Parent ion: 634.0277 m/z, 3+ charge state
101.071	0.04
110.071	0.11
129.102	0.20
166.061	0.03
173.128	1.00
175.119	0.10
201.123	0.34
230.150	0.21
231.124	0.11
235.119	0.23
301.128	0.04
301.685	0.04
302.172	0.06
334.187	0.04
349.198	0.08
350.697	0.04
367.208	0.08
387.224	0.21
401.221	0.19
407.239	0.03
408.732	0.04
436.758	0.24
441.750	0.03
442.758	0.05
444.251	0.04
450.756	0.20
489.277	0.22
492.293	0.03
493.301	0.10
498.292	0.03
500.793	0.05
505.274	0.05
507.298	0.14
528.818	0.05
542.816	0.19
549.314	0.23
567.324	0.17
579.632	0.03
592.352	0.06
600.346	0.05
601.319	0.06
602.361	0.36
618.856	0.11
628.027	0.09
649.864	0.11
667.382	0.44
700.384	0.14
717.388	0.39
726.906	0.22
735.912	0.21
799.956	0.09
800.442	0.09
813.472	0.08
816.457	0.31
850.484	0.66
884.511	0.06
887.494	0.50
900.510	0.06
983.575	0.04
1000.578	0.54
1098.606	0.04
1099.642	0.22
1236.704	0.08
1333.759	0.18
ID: TVTKHPHVLAVDLGKER
How sure: high
Next best: none found
Chemical formula: C84H142N26O24
Calculated mass: 1899.0690 Da
Source protein: beta-galactosidase (Amuc_0824, B2UQC2)
Taxon: Akkermansia muciniphila
Neutral mass: 1899.061 Da
Ion assignments:
101.071	0.04 <n/a>
110.071	0.11 <immonium H>
129.102	0.20 <n/a>
166.061	0.03 <n/a>
173.128	1.00 <a2>
175.119	0.10 <y1>
201.123	0.34 <b2>
230.150	0.21 <int(TK)>
231.124	0.11 <n/a>
235.119	0.23 <int(HP)>
301.128	0.04 <n/a>
301.685	0.04 <y5²⁺>
302.172	0.06 <b3>
334.187	0.04 <int(PHV)>
349.198	0.08 <int(TKH-H2O)>
350.697	0.04 <n/a>
367.208	0.08 <int(TKH)>
387.224	0.21 <n/a>
401.221	0.19 <b7²⁺>
407.239	0.03 <n/a>
408.732	0.04 <y7²⁺>
436.758	0.24 <n/a>
441.750	0.03 <b8-H2O²⁺>
442.758	0.05 <n/a>
444.251	0.04 <y8²⁺>
450.756	0.20 <b8²⁺>
489.277	0.22 <y4>
492.293	0.03 <n/a>
493.301	0.10 <n/a>
498.292	0.03 <b9-H2O²⁺>
500.793	0.05 <y9²⁺>
505.274	0.05 <n/a>
507.298	0.14 <b9²⁺>
528.818	0.05 <n/a>
542.816	0.19 <b10²⁺>
549.314	0.23 <b5-H2O>
567.324	0.17 <b5>
579.632	0.03 <n/a>
592.352	0.06 <b11²⁺>
600.346	0.05 <y16³⁺>
601.319	0.06 <n/a>
602.361	0.36 <y5>
618.856	0.11 <y11²⁺>
628.027	0.09 <precursor-H2O³⁺>
649.864	0.11 <b12²⁺>
667.382	0.44 <y12²⁺>
700.384	0.14 <n/a>
717.388	0.39 <y6>
726.906	0.22 <y13-H2O²⁺>
735.912	0.21 <y13²⁺>
799.956	0.09 <y14²⁺>
800.442	0.09 <n/a>
813.472	0.08 <n/a>
816.457	0.31 <y7>
850.484	0.66 <y15²⁺>
884.511	0.06 <n/a>
887.494	0.50 <y8>
900.510	0.06 <b8>
983.575	0.04 <n/a>
1000.578	0.54 <y9>
1098.606	0.04 <n/a>
1099.642	0.22 <y10>
1236.704	0.08 <y11>
1333.759	0.18 <y12>

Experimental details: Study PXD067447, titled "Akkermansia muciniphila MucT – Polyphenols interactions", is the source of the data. The sample comes from Akkermansia muciniphila ATCC BAA-835. Sample conditions: strain: MucT (ATCC BAA-835); material: cells; medium: basal medium; treatment: vehicle control; time: 21 h. The sample was digested using trypsin. Recorded with HCD fragmentation (instrument: Orbitrap Exploris 480).